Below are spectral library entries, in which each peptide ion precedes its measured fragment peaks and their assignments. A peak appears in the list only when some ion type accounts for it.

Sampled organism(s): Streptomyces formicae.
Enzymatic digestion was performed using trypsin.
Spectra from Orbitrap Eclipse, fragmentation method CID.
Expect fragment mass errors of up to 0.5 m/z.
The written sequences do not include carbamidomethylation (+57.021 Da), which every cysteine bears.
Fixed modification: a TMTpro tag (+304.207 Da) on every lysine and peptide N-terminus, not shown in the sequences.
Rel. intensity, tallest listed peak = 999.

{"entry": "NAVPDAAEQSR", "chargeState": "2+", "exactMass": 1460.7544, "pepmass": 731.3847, "mz_values": [390.21, 419.27, 462.27, 490.29, 491.13, 561.35, 589.35, 661.32, 662.29, 722.35, 776.33, 801.47, 802.37, 856.39, 872.53, 873.44, 874.33, 943.47, 972.48, 1043.50, 1072.50, 1073.70, 1200.58, 1287.60, 1288.61], "intensity_values": [94, 131, 22, 265, 15, 94, 790, 999, 116, 89, 21, 695, 52, 37, 55, 828, 73, 51, 173, 150, 166, 17, 51, 39, 19], "assignment": ["y(3)", "b(1)", "a(2)", "b(2)", "b(2) 13C", "a(3)", "b(3)", "y(6)", "y(6) 13C", "precursor-H2O(2+)", "y(7)", "b(5)", "b(5) 13C", "y(8)-NH3", "b(6)", "y(8)", "y(8) 13C", "b(7)", "y(9)", "y(10)", "b(8)", "b(8) 13C", "b(9)", "b(10)", "b(10) 13C"]}
Estimated confidence: 99%

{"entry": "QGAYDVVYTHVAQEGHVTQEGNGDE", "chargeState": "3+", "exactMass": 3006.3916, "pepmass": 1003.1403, "mz_values": [748.16, 769.33, 804.93, 832.25, 839.38, 840.14, 849.26, 868.96, 933.40, 938.44, 948.40, 954.33, 1030.96, 1037.56, 1080.53, 1085.37, 1131.00, 1142.43, 1194.59, 1259.06, 1271.57, 1301.61, 1302.62, 1470.55, 1471.57], "intensity_values": [160, 287, 225, 120, 336, 585, 316, 228, 243, 298, 145, 914, 519, 226, 999, 127, 394, 154, 152, 211, 118, 153, 131, 339, 263], "assignment": ["y(7)", "b(11)(2+)", "b(12)(2+)", "y(8)-NH3", "b(5)", "y(23)(3+) or b(20)(3+)", "y(8)", "b(13)(2+)", "b(14)(2+)", "b(6)", "y(9)", "b(24)(3+)", "b(16)(2+)", "b(7)", "b(17)(2+)", "y(10)", "b(18)(2+)", "y(11) or y(21)(2+)", "b(19)(2+)", "b(20)(2+)", "y(12)", "b(9)", "b(9) 13C", "y(14)", "y(14) 13C"]}
Estimated confidence: 99%

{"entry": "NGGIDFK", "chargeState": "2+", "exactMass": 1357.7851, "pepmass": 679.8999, "mz_values": [419.29, 451.34, 476.31, 533.32, 598.40, 599.38, 646.40, 670.77, 713.41, 744.41, 761.37, 762.36, 883.51, 908.42, 940.42], "intensity_values": [141, 219, 47, 94, 999, 79, 181, 318, 190, 44, 939, 69, 80, 157, 276], "assignment": ["b(1)", "y(1)", "b(2)", "b(3)", "y(2)", "y(2) 13C", "b(4)", "precursor-H2O(2+)", "y(3)", "b(5)-NH3", "b(5)", "b(5) 13C", "y(5)", "b(6)", "y(6)"]}
Estimated confidence: 99%

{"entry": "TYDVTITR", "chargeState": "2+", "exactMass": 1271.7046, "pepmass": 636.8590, "mz_values": [259.06, 406.29, 490.31, 569.40, 589.39, 590.34, 627.90, 684.40, 685.52, 704.37, 783.38, 866.46, 884.46, 979.52, 997.62, 1098.63, 1099.65], "intensity_values": [38, 58, 82, 38, 999, 97, 390, 947, 52, 49, 86, 74, 141, 52, 89, 145, 61], "assignment": ["y(2)-NH3", "b(1)", "y(4)", "b(2)", "y(5)", "y(5) 13C", "precursor-H2O(2+)", "b(3)", "b(3) 13C", "y(6)", "b(4)", "b(5)-H2O", "b(5)", "b(6)-H2O", "b(6)", "b(7)", "b(7) 13C"]}
Estimated confidence: 99%

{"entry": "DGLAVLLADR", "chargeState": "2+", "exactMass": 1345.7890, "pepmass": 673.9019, "mz_values": [344.12, 420.21, 457.23, 474.34, 570.34, 587.35, 590.39, 661.44, 664.92, 686.45, 757.39, 760.45, 870.59, 873.52, 874.47, 927.54, 928.56, 986.60, 1057.58, 1172.63, 1173.70], "intensity_values": [63, 590, 57, 57, 59, 81, 126, 264, 471, 54, 159, 375, 56, 371, 49, 943, 164, 228, 125, 999, 174], "assignment": ["y(3)-NH3", "b(1)", "y(4)-NH3", "y(4)", "y(5)-NH3", "y(5)", "b(3)", "b(4)", "precursor-H2O(2+)", "y(6)", "y(7)", "b(5)", "y(8)", "b(6)", "b(6) 13C", "y(9)", "y(9) 13C", "b(7)", "b(8)", "b(9)", "b(9) 13C"]}
Estimated confidence: 99%